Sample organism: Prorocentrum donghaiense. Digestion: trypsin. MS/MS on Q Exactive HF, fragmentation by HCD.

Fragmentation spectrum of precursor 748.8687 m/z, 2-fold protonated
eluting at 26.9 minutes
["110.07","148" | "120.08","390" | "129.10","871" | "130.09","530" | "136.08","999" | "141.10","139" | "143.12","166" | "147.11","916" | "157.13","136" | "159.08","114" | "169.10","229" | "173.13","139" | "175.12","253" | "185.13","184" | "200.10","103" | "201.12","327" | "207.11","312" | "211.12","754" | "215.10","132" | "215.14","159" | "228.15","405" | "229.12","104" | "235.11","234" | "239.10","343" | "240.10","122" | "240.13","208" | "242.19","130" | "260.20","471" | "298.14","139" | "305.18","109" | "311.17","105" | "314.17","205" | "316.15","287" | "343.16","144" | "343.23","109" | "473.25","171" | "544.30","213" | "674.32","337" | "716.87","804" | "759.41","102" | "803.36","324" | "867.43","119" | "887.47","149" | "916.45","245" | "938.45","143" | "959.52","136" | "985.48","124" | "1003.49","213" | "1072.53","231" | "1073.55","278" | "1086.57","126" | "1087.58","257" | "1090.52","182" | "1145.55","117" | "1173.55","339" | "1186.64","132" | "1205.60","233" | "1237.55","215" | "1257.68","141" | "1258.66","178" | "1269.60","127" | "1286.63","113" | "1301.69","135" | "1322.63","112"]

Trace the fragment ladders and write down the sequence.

At charge 2+, a precursor m/z of 748.8687 gives a neutral mass of 1495.723 Da.

y series (read from the C-terminus; start 19.018, water plus a proton):
y1 147.11: +128.09 = K
y2 260.20: +113.09 = L/I
y 938.45: +678.25 = a gap, left open
y 1269.60: +331.15 = a gap, left open
Mass difference, last y ion to MH+: 227.13 = a mass that would fit A + R, or L/I + N, or Q + V

Stepping through the b ions from the N-terminus, beginning from a proton (1.007):
b2 228.15: +227.14 = a mass that would fit A + R, or L/I + N, or Q + V
b 674.32: +446.17 = a gap, left open
b 803.36: +129.04 = E
b 916.45: +113.09 = L/I
b 1003.49: +87.04 = S
b 1090.52: +87.03 = S
b 1237.55: +147.03 = M(+15.99)
The last b ion falls 241.17 short of MH+ minus water, which corresponds to a mass that would fit K + L/I

Joining the ladders at b 674.32 and y 938.45: 115.03 = D

Together the steps give <gap 227.14><gap 331.15>DELSSM(ox)LK, with each open stretch written as its mass. Read L as L or I.

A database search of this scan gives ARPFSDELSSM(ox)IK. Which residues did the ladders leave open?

- AR: calculated 227.138, observed 227.14
- PFS: calculated 331.153, observed 331.15
Total: 1495.734 Da calculated, 1495.723 Da from the precursor.

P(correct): 0.90
Annotated peaks: 147.11 [y1+]; 129.10 [y1-H2O+]; 716.87 [p-CH4SO++]; 211.12 [b2-NH3+]; 130.09 [y1-NH3+]; 260.20 [y2+]; 228.15 [b2+]; 120.08 [imm. F]; 1173.55 [b11-CH4SO+]; 674.32 [b6+]; 803.36 [b7+]; 916.45 [b8+]; 1205.60 [y11-CH4SO+]; 1237.55 [b11+]; 1003.49 [b9+]; 1090.52 [b10+]; 938.45 [y8+]; 242.19 [y2-H2O+]; 1269.60 [y11+]; 985.48 [b9-H2O+]; 1286.63 [b12-CH4SO+]; 343.23 [y3-CH4SO+]